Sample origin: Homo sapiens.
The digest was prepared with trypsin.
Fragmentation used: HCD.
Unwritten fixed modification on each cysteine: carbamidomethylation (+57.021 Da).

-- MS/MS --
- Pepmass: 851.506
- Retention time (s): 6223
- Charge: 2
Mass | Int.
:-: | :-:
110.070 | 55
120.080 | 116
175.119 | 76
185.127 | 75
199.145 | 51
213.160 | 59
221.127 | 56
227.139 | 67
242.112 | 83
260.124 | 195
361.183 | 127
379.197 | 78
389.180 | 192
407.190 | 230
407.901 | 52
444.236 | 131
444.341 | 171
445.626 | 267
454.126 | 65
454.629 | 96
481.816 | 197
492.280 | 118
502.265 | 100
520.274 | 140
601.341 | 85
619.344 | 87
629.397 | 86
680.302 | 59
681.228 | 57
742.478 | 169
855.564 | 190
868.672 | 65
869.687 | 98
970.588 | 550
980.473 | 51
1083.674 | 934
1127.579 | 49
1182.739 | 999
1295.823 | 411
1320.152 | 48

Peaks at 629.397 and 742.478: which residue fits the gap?
Gap 113.081: leucine or isoleucine (L/I), residue mass 113.084.

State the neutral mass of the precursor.
1700.997 Da; that is (m/z − 1.00728) times 2.

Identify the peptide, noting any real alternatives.
TGTFIVIDILIDIIR
ID confidence: 0.99

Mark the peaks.
120.080 (immonium F); 175.119 (y1); 213.160 (internal IV); 242.112 (b3-H2O); 260.124 (b3); 379.197 (a4); 389.180 (b4-H2O); 407.190 (b4); 492.280 (a5); 502.265 (b5-H2O); 520.274 (b5); 619.344 (b6); 629.397 (y5); 742.478 (y6); 855.564 (y7); 970.588 (y8); 1083.674 (y9); 1182.739 (y10); 1295.823 (y11)

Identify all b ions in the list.
b3, b4, b5 and b6.

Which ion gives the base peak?
The annotation at m/z 1182.739 is y10, which stands for the last 10 residues (VIDILIDIIR), charge 1+.

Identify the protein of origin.
Tyrosine-protein phosphatase non-receptor type 11 (PTPN11, Q06124), residues 466 to 480.

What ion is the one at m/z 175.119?
The ion at m/z 175.119 is y1, corresponding to the last residue (R), charge 1+.